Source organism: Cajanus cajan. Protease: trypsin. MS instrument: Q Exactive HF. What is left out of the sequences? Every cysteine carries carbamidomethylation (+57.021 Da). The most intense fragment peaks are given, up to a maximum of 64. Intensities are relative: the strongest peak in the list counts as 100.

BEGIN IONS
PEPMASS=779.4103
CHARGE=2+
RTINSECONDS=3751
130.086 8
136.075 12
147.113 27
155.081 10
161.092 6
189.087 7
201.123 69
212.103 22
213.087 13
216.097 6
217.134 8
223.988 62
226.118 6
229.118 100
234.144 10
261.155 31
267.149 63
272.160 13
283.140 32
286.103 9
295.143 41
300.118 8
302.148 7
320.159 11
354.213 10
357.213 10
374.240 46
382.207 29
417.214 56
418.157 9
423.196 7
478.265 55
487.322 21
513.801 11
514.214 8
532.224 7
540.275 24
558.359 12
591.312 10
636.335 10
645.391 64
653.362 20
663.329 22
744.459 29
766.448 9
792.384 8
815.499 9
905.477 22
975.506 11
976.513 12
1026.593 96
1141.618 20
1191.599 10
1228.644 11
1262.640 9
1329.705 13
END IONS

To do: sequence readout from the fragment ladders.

The precursor ion (m/z 779.4103, charge 2+) has a neutral mass of 1556.806 Da.

y ions read from the C-terminal end; the starting point is water plus a proton (19.018):
y1 147.113: +128.095 = K
y2 261.155: +114.042 = N
y3 374.240: +113.085 = L/I
y4 487.322: +113.082 = L/I
y5 558.359: +71.037 = A
y6 645.391: +87.032 = S
y7 744.459: +99.068 = V
y8 815.499: +71.040 = A
y10 1026.593: +211.094 = possibly N + P
y11 1141.618: +115.025 = D
y12 1228.644: +87.026 = S
y13 1329.705: +101.061 = T
Step from the last y ion to MH+: 228.11 = possibly D + L/I, or E + V, or M + P

b ladder as read from the N-terminus, with a proton (1.007) as the base:
b2 229.118: +228.111 = possibly D + L/I, or E + V, or M + P
b? 532.224: +303.106 = unidentified residues

These singly charged ions give only part of the sequence: <gap 228.111>TSD<gap 211.094>AVSALLNK. L = Leu or Ile.

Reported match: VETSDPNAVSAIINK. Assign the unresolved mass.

Gap 228.111 -> VE (228.111)
Gap 211.094 -> PN (211.096)
The whole peptide comes to 1556.805 Da, against 1556.806 measured.

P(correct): 99%
Peak identities: 147.113 = y1+, 261.155 = y2+, 374.240 = y3+, 487.322 = y4+, 558.359 = y5+, 645.391 = y6+, 744.459 = y7+, 815.499 = y8+, 1026.593 = y10+, 513.801 = y10++, 1141.618 = y11+, 1228.644 = y12+, 1329.705 = y13+, 229.118 = b2+, 532.224 = b5+, 130.086 = y1-NH3+, 357.213 = y3-NH3+, 514.214 = b5-H2O+, 201.123 = a2+, 161.092 = internal-TS-CO, 189.087 = internal-TS, 212.103 = internal-PN, 213.087 = internal-DP, 272.160 = internal-SAI, 283.140 = internal-PNA, 300.118 = internal-SDP, 382.207 = internal-PNAV, 540.275 = internal-PNAVSA